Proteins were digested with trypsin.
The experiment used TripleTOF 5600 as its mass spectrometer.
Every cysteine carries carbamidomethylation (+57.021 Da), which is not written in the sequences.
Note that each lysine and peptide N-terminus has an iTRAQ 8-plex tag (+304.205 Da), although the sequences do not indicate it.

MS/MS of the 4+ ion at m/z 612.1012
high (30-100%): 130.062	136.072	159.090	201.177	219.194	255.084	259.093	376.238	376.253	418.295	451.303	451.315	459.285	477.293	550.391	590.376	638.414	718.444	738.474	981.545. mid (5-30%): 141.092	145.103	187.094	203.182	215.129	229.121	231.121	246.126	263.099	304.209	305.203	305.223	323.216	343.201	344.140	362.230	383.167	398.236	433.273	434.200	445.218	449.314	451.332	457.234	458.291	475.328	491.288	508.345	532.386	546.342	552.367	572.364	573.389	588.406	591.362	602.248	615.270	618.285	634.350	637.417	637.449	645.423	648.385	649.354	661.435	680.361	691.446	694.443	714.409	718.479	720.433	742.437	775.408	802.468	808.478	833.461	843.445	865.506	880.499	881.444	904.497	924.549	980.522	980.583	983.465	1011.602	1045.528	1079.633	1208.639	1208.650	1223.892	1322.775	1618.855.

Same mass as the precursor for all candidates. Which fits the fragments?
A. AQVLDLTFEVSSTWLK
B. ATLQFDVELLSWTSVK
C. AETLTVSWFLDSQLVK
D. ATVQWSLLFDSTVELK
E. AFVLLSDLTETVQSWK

B
Matched b and y ions per candidate: 2 for A, 12 for B, 3 for C, 4 for D and 2 for E.

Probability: 0.99
Assignments:
- Imm-W, 159.090
- b1, 376.253
- y1, 451.315
- b2-H2O, 459.285
- b2, 477.293
- y2, 550.391
- b3-H2O, 572.364
- b3, 590.376
- y3, 637.417
- b4, 718.444
- y4, 738.474
- b5, 865.506
- y5, 924.549
- b6, 980.522
- b8, 1208.650